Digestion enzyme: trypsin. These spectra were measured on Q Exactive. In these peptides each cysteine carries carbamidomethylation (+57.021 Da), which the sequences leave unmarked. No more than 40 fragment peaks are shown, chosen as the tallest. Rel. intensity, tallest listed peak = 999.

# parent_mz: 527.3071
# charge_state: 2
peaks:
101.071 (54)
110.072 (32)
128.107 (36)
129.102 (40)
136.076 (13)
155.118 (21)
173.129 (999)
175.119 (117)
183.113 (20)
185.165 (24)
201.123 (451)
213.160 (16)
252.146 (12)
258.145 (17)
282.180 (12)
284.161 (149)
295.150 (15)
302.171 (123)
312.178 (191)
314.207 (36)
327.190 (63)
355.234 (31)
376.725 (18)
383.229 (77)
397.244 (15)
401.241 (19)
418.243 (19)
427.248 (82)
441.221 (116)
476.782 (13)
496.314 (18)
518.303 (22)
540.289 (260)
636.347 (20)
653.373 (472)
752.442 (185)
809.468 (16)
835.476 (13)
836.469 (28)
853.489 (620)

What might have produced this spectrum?
TVTVLVEHR
Conf.: 0.99

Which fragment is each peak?
- 110.072: imm(H)
- 173.129: a2
- 175.119: y1
- 183.113: b2-H2O
- 185.165: int(VL-CO)
- 201.123: b2
- 213.160: int(VL)
- 284.161: b3-H2O
- 295.150: y2-NH3
- 302.171: b3
- 312.178: y2
- 314.207: int(TVL)
- 327.190: y5^2
- 376.725: y6^2
- 383.229: b4-H2O
- 401.241: b4
- 418.243: y7-H2O^2
- 427.248: y7^2
- 441.221: y3
- 476.782: y8^2
- 496.314: b5-H2O
- 518.303: p-H2O^2
- 540.289: y4
- 636.347: y5-NH3
- 653.373: y5
- 752.442: y6
- 835.476: y7-H2O
- 836.469: y7-NH3
- 853.489: y7